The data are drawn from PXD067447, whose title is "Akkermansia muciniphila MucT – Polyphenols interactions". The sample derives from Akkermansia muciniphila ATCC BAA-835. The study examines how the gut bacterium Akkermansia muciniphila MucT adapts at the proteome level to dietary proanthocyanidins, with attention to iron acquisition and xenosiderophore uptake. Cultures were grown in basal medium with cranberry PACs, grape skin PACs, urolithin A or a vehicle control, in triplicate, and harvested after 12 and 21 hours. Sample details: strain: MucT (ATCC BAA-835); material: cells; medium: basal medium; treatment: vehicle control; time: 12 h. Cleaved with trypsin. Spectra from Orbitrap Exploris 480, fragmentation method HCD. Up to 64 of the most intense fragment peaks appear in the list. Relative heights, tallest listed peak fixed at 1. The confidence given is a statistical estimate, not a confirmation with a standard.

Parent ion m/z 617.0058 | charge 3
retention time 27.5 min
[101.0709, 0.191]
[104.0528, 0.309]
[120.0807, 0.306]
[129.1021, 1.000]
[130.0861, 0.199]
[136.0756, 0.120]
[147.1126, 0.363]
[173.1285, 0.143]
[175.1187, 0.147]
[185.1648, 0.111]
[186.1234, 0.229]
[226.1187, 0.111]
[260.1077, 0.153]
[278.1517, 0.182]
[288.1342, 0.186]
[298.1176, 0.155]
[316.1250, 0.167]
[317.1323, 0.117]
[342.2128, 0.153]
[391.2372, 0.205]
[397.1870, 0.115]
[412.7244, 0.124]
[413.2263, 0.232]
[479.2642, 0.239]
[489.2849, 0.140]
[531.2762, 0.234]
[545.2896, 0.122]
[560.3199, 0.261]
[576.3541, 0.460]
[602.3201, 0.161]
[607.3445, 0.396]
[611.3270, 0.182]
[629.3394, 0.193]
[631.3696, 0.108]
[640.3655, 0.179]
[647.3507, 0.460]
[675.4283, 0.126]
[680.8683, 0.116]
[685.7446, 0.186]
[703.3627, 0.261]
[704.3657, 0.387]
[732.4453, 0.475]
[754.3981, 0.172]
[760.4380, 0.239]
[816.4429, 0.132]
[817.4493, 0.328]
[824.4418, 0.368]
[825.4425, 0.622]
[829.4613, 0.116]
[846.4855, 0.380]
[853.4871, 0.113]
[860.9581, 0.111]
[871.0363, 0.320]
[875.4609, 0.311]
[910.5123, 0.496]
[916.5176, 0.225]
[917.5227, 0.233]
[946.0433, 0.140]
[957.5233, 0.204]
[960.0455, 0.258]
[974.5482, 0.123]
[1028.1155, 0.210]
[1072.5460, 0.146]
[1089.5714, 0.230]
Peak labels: 129.1021 -> y(1)-H2O, 732.4453 -> y(7), 576.3541 -> y(5), 647.3507 -> b(6), 846.4855 -> y(8), 147.1126 -> y(1), 875.4609 -> b(8), 104.0528 -> immonium M, 120.0807 -> immonium F, 560.3199 -> b(5), 479.2642 -> y(9)-NH3^2+, 760.4380 -> b(7), 1089.5714 -> y(10), 186.1234 -> GK internal, 391.2372 -> y(3), 957.5233 -> y(9)-NH3, 130.0861 -> y(1)-NH3, 629.3394 -> b(6)-H2O, 101.0709 -> immonium Q, 611.3270 -> p-NH3^3+, 278.1517 -> y(2), 754.3981 -> y(14)^2+, 342.2128 -> b(3), 1072.5460 -> y(10)-NH3, 489.2849 -> b(4), 675.4283 -> y(6), 974.5482 -> y(9), 545.2896 -> y(10)^2+, 680.8683 -> y(13)^2+, 829.4613 -> y(8)-NH3, 226.1187 -> b(2)-NH3, 860.9581 -> y(16)^2+
Best candidate: KNVFASIDQNGVGKLMK [confident, 99%]
Elemental formula: C81H137N23O24S; Theoretical neutral mass: 1847.9928 Da; Precursor mass error: +1.5 ppm; Protein's organism: Akkermansia muciniphila; Precursor neutral mass: 1847.996 Da; Order not shown by the fragments: N2-V3, G13-K14